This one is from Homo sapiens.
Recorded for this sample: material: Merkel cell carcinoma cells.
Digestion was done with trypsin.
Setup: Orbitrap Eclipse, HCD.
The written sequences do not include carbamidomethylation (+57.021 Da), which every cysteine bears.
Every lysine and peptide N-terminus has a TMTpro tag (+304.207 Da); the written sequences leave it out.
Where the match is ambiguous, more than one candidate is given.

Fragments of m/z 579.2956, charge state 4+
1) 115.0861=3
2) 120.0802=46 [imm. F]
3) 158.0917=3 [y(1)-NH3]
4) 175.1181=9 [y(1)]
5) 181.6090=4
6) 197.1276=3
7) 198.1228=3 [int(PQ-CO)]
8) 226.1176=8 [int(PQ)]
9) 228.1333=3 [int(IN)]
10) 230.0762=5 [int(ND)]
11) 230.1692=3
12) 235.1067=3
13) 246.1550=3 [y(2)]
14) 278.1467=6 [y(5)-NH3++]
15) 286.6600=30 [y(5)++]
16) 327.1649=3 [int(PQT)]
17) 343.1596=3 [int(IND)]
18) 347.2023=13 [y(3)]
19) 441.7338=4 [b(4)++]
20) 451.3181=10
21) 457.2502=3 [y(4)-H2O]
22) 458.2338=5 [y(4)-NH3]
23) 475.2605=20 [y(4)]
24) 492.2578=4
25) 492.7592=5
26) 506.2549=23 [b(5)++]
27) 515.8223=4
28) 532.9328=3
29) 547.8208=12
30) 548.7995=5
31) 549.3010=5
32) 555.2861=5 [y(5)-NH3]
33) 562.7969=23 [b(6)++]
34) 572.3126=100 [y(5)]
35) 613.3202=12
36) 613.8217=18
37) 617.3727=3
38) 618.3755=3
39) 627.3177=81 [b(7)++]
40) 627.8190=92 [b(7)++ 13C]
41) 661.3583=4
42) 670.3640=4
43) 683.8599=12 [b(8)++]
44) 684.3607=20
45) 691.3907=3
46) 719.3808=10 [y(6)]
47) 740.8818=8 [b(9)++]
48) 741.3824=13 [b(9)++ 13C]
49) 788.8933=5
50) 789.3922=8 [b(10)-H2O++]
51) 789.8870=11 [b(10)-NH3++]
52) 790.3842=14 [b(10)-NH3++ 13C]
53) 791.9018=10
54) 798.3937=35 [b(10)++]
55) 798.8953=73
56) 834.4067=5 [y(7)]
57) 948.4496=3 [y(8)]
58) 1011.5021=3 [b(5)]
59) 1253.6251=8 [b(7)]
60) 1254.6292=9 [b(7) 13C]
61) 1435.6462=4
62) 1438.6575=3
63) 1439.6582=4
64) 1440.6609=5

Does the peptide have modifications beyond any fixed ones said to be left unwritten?
Nope.

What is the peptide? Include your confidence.
- RYEEELEINDFPQTAR, probability 0.99

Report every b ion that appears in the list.
b4, b5, b6, b7, b8, b9 and b10.

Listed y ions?
y1, y2, y3, y4, y5, y6, y7 and y8.